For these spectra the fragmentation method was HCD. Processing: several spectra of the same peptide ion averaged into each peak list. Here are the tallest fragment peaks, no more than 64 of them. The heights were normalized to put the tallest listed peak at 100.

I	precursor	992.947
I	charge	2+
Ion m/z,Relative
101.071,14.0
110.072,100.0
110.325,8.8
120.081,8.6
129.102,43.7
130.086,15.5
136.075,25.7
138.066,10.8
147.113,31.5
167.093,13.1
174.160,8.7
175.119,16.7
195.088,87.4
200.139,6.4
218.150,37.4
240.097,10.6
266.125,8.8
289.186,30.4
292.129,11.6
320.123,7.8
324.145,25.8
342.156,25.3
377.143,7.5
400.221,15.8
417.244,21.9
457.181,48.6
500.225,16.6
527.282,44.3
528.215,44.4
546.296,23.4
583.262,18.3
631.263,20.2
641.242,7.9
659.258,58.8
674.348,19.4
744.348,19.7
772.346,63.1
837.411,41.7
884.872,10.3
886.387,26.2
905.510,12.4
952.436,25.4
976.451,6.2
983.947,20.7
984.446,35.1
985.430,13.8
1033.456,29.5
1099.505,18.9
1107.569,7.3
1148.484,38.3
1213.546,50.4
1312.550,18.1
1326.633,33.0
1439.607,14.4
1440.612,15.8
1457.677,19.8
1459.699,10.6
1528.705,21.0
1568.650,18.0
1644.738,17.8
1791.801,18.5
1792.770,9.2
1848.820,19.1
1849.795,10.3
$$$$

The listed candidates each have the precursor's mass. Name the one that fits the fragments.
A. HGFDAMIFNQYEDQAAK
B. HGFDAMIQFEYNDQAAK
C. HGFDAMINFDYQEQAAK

Candidate C.

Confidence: 0.99
Fragment matches: 147.113 (y1), 218.150 (y2), 289.186 (y3), 417.244 (y4), 546.296 (y5), 674.348 (y6), 837.411 (y7), 952.436 (y8), 1099.505 (y9), 1213.546 (y10), 1326.633 (y11), 1457.677 (y12), 1528.705 (y13), 195.088 (b2), 342.156 (b3), 457.181 (b4), 528.215 (b5), 659.258 (b6), 772.346 (b7), 886.387 (b8), 1033.456 (b9), 1148.484 (b10), 1439.607 (b12), 1568.650 (b13), 129.102 (y1-H2O), 130.086 (y1-NH3), 200.139 (y2-H2O), 400.221 (y4-NH3), 324.145 (b3-H2O), 641.242 (b6-H2O), 167.093 (a2), 500.225 (a5), 631.263 (a6), 744.348 (a7), 983.947 (precursor-H2O²⁺), 984.446 (precursor-NH3²⁺), 292.129 (internal YQ), 320.123 (internal GFD), 377.143 (internal NFD), 101.071 (Imm-Q), 110.072 (Imm-H), 120.081 (Imm-F), 136.075 (Imm-Y), 1440.612 (b12 13C)